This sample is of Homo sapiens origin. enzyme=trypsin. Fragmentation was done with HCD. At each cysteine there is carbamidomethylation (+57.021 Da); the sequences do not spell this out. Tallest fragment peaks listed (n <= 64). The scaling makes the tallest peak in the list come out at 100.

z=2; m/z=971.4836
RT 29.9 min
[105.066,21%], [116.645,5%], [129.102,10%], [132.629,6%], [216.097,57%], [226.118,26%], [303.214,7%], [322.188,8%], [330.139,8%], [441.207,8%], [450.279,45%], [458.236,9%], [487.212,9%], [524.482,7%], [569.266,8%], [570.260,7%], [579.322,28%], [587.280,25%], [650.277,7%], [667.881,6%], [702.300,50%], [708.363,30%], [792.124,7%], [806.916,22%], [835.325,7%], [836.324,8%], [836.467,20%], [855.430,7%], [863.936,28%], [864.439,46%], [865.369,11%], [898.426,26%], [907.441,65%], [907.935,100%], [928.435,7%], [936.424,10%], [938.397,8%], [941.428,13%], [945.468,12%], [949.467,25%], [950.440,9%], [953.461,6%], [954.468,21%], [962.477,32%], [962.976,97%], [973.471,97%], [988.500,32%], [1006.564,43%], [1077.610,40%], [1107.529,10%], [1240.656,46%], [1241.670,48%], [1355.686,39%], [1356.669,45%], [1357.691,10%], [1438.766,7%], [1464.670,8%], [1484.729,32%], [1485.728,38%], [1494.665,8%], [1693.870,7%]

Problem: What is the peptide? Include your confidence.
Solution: {"SQNKEDYAGLKEEFRK": "99%"}

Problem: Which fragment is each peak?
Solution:
962.976,precursor-NH3 2+
216.097,b2
702.300,b6
1241.670,y10 isotope
1240.656,y10
864.439,y14 2+ isotope
450.279,y3
1006.564,y8
1077.610,y9
1355.686,y11
1485.728,y12 isotope
962.477,precursor-H2O 2+
1484.729,y12
708.363,y5
863.936,y14 2+
579.322,y4
898.426,b15 2+
587.280,b5
806.916,y13 2+
836.467,y6
865.369,b7
129.102,y1-H2O
458.236,b4
487.212,internal-NKED
330.139,b3
569.266,b5-H2O
441.207,b4-NH3
303.214,y2
855.430,y14-NH3 2+

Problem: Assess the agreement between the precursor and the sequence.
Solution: Calc. m/z 971.4869, error -3.4 ppm.

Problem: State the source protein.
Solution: Glutathione S-transferase omega-1 (GSTO1, P78417), residues 133 to 148.